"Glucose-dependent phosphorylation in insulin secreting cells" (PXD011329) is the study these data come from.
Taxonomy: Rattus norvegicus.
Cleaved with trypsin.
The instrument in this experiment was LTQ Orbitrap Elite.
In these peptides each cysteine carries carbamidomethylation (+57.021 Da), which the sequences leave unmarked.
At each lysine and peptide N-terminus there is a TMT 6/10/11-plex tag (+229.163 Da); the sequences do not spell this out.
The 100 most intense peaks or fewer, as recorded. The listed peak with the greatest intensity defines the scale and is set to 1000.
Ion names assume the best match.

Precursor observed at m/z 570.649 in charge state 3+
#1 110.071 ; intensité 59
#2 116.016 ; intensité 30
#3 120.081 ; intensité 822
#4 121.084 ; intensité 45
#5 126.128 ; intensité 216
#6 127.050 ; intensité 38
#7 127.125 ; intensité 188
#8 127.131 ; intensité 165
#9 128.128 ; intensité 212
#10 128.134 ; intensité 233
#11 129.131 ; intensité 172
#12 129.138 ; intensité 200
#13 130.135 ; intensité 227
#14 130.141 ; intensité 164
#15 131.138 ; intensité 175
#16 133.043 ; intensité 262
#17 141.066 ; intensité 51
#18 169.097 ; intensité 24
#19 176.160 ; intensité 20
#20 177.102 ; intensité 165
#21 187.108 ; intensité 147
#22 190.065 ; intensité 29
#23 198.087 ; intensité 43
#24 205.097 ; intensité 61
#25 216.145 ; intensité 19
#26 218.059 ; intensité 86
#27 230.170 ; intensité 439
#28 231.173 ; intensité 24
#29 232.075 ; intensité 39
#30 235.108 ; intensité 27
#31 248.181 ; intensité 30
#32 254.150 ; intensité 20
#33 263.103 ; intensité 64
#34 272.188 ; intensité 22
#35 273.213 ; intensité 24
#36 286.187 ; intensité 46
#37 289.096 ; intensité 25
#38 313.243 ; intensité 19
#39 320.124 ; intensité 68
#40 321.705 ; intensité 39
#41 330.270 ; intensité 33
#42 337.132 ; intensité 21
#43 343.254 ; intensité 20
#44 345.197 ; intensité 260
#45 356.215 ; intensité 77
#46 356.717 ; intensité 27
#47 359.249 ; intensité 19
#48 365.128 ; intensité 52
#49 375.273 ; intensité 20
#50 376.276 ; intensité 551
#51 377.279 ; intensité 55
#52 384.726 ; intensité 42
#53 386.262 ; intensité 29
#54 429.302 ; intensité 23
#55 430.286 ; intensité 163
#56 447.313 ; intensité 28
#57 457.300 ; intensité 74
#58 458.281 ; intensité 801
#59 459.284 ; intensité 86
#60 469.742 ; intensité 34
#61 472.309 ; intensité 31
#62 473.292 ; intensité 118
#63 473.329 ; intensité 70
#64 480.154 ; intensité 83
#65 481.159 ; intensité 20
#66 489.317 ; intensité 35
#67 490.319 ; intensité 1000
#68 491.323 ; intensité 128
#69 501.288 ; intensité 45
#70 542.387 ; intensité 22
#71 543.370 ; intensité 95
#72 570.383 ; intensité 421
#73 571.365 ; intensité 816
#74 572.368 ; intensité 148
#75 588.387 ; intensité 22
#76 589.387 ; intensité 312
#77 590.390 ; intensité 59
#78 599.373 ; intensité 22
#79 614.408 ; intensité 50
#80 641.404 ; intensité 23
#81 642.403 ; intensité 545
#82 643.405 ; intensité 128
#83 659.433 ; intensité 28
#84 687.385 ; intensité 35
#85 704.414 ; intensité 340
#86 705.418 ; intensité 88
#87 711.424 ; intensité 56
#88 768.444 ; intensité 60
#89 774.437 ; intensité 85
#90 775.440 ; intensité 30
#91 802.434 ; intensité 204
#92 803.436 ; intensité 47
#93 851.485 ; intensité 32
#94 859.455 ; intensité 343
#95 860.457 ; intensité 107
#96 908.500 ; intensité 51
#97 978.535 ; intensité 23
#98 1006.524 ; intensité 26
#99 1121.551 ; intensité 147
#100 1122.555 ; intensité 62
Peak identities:
376.276  y_1
490.319  y_2
589.387  y_3
704.414  y_4
851.485  y_5
908.500  y_6
345.197  b_1
458.281  b_2
642.403  b_4
802.434  b_5
859.455  b_6
1006.524  b_7
1121.551  b_8
359.249  y_1-NH3
472.309  y_2-H2O
473.292  y_2-NH3
687.385  y_4-NH3
430.286  a_2
543.370  a_3
614.408  a_4
774.437  a_5
978.535  a_7
177.102  int(GF-CO)
190.065  int(CG-CO)
205.097  int(GF)
218.059  int(CG)
232.075  int(AC)
235.108  int(FD-CO)
263.103  int(FD)
289.096  int(ACG)
320.124  int(GFD)
365.128  int(CGF)
480.154  int(CGFD)
120.081  immonium F
133.043  immonium C(cam)
230.170  cleaved tag
126.128  reporter ion
127.125  reporter ion
127.131  reporter ion
128.128  reporter ion
128.134  reporter ion
129.131  reporter ion
129.138  reporter ion
130.135  reporter ion
130.141  reporter ion
131.138  reporter ion
121.084  immonium F M+1
231.173  cleaved tag M+1
377.279  y_1 M+1
459.284  b_2 M+1
481.159  int(CGFD) M+1
491.323  y_2 M+1
590.390  y_3 M+1
643.405  b_4 M+1
705.418  y_4 M+1
775.440  a_5 M+1
803.436  b_5 M+1
860.457  b_6 M+1
1122.555  b_8 M+1
Top hit: DIIACGFDVNK
Match confidence: confident, 99%
Other contenders: n/a
Mods: only the fixed ones
Calculated monoisotopic mass: 1708.9224 Da
Bonds covered: 9 of 10
Observed mass: 1708.925 Da
Order taken from the database: I3-A4